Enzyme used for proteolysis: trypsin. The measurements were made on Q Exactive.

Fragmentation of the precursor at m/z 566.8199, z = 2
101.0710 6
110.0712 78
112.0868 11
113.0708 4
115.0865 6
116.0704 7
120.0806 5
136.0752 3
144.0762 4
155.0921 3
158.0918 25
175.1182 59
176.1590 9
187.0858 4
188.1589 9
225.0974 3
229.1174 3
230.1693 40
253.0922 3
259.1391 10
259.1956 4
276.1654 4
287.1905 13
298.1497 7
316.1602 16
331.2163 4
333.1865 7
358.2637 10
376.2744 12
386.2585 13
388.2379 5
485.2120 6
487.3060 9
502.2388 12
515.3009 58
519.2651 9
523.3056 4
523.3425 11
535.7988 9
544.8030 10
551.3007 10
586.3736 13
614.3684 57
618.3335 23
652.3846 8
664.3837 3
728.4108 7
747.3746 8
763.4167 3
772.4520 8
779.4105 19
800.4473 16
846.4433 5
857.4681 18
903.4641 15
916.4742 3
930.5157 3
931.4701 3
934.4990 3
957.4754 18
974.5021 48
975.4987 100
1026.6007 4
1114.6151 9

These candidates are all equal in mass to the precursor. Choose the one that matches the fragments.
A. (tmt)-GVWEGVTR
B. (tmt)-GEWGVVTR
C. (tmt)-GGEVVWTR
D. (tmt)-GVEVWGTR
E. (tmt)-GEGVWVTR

D, i.e. (tmt)-GVEVWGTR.

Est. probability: 99%
Interpreted peaks: 112.0868 immonium R-17 | 158.0918 y1-17 | 175.1182 y1 | 229.1174 internal-VE | 230.1693 cleaved tag | 259.1391 y2-17 | 259.1956 a1 | 276.1654 y2 | 287.1905 b1 | 316.1602 y3-17 | 333.1865 y3 | 358.2637 a2 | 386.2585 b2 | 487.3060 a3 | 502.2388 y4-17 | 515.3009 b3 | 519.2651 y4 | 586.3736 a4 | 614.3684 b4 | 618.3335 y5 | 747.3746 y6 | 772.4520 a5 | 800.4473 b5 | 846.4433 y7 | 857.4681 b6